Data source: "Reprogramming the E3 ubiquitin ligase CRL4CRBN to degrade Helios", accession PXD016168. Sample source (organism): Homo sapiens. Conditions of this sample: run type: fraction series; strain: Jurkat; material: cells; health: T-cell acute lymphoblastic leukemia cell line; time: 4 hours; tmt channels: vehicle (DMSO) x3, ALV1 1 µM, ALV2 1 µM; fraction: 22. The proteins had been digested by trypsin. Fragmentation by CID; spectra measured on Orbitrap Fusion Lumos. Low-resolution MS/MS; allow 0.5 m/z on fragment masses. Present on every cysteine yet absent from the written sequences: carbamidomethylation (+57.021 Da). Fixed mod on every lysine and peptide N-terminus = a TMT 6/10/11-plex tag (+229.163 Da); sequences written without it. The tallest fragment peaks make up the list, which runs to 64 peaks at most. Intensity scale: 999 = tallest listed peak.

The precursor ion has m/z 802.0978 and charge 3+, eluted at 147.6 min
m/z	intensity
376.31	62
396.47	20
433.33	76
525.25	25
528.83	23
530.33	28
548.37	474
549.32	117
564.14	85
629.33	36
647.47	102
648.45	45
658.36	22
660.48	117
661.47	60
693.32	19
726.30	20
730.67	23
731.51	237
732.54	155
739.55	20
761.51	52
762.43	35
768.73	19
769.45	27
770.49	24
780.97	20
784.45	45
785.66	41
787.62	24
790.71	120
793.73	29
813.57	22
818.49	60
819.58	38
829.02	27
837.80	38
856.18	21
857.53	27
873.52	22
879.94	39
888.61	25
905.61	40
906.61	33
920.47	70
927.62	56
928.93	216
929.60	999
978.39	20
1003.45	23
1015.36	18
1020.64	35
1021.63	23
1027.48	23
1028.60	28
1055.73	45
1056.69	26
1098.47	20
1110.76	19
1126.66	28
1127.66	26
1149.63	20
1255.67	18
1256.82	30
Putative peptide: FALVAPVQAEEDSGNVN[+0.9840]GK
Probability correct: 0.98
Calculated mass: 2403.2687 Da
Share of listed intensity explained: 47%
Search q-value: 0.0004
Fragment matches:
* 376.31 = y1
* 433.33 = y2
* 530.33 = y3-H2O
* 548.37 = y3
* 549.32 = y3 isotope
* 564.14 = b9(2+)
* 647.47 = y4
* 648.45 = y4 isotope
* 660.48 = b4
* 661.47 = b4 isotope
* 731.51 = b5
* 761.51 = y5
* 818.49 = y6
* 819.58 = y6 isotope
* 905.61 = y7
* 927.62 = b7
* 928.93 = b16(2+)
* 1020.64 = y8
* 1021.63 = y8 isotope
* 1055.73 = b8
* 1056.69 = b8 isotope
* 1126.66 = b9
* 1149.63 = y9